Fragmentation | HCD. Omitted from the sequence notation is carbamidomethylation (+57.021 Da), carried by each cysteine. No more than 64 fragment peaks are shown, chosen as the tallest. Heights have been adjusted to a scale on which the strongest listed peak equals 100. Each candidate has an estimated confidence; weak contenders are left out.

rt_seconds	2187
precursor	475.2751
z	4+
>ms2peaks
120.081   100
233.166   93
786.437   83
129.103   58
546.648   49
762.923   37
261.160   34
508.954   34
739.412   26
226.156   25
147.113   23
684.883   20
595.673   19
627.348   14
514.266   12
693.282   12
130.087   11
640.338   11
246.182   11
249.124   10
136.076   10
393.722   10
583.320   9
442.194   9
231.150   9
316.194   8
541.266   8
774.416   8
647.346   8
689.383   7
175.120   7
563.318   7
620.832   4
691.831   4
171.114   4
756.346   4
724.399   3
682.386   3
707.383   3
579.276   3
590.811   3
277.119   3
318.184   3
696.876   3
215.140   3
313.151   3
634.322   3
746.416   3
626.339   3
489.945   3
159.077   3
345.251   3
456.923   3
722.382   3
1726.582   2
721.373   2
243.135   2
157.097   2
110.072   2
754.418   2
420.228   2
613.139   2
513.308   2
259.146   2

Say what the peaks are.
y1 +K = 147.113; y2 +V = 246.182; y3 +V = 345.251; y6 +SQE = 689.383; y7 +P = 786.437; y7(2+) = 393.722; y10(2+) +NPK = 563.318; y11(2+) +D = 620.832; y12(2+) +K = 684.883; y12(3+) = 456.923; y13(3+) +V = 489.945; y14(2+) +G = 762.923; y14(3+) = 508.954; y15(3+) +L = 546.648; y16(3+) +F = 595.673; b2 +LF = 261.160; y1-18 = 129.103; y1-17 = 130.087; y14-17(2+) = 754.418; a2 = 233.166; internal GV = 157.097; internal LG = 171.114; internal PK = 226.156; internal PSQ = 313.151; internal FLG = 318.184; internal PSQE = 442.194; internal PSQEV = 541.266; imm(F) = 120.081

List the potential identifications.
  LFLGVKDNPKPSQEVVK 99%

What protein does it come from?
Histone-lysine N-methyltransferase SMYD1 (SMYD1, Q8NB12), residues 287 to 303.

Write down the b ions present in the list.
b2.